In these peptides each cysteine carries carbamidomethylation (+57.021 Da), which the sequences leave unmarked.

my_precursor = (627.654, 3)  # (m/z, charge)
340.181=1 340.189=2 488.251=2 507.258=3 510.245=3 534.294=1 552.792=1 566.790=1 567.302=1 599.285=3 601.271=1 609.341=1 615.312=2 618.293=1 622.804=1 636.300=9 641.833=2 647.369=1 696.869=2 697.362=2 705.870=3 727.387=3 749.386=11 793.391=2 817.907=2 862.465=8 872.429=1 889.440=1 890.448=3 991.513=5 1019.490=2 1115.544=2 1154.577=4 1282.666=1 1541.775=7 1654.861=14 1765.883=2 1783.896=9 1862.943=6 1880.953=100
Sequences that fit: {"PELMQKYELLEMQTK": "99%"}
Mods: none
Calculated monoisotopic mass: 1879.9424 Da
Bond coverage: 11 of 14
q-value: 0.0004
From protein: Zinc metalloprotease (D1632_04510, A0A3M7LD45)
Residues: 58-72
Protein's organism: Chryseobacterium nematophagum
Stretches of unproven order: M12-K15
Peak identities: 340.189 -> b3, 507.258 -> y4, 510.245 -> b8^2, 534.294 -> int KYEL, 566.790 -> b9^2, 599.285 -> b5, 618.293 -> y5-18, 636.300 -> y5, 641.833 -> y10^2, 696.869 -> y11-18^2, 697.362 -> y11-17^2, 705.870 -> y11^2, 727.387 -> b6, 749.386 -> y6, 862.465 -> y7, 872.429 -> b7-18, 890.448 -> b7, 991.513 -> y8, 1019.490 -> b8, 1115.544 -> b9-17, 1154.577 -> y9, 1282.666 -> y10, 1541.775 -> y12, 1654.861 -> y13, 1765.883 -> y14-18, 1783.896 -> y14, 1880.953 -> prec

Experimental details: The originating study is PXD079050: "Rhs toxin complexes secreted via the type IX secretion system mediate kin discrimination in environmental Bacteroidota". The sample is from Chryseobacterium nematophagum. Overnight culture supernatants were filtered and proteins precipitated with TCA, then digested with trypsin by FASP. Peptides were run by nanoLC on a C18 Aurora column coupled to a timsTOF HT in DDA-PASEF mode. Sample details: material: culture supernatant (secreted proteins); genotype: wild type; time: overnight culture; extract: TCA precipitation. Digestion: trypsin. Mass spectrometer: timsTOF HT.